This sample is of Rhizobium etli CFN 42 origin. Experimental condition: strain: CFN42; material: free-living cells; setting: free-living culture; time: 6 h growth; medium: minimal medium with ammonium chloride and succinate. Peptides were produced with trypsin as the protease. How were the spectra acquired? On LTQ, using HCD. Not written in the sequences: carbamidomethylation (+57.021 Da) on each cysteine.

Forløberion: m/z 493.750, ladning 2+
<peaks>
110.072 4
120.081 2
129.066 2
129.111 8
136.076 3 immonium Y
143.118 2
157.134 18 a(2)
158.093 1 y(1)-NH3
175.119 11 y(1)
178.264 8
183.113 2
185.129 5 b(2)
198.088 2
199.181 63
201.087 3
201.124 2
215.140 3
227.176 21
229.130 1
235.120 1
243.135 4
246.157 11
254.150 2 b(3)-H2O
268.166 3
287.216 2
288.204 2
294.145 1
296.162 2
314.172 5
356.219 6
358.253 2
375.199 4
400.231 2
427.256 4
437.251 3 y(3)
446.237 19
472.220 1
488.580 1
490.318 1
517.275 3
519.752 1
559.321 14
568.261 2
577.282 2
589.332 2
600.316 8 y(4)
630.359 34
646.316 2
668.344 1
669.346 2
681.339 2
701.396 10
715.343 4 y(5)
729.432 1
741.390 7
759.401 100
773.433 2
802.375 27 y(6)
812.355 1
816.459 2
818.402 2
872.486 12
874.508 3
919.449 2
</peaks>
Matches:
  ALSDYYVR, 0.99
Modifications: none
Molecular formula: C45H67N11O14
Explained intensity: 17%
Backbone bonds with an ion: 5 of 7
Protein: Aminotransferase (aspB1, Q2KCQ0)
Species: Rhizobium etli
Precursor neutral mass: 985.485 Da
Stretches of unproven order: A1-L2, Y6-V7
Likely interfering peptide: IIEAIAEAR, charge 2, m/z 493.29; its peaks: 227.176 b(2); 246.157 y(2); 356.219 b(3); 375.199 y(3); 427.256 b(4); 446.237 y(4); 559.321 y(5); 630.359 y(6); 759.401 y(7); 872.486 y(8)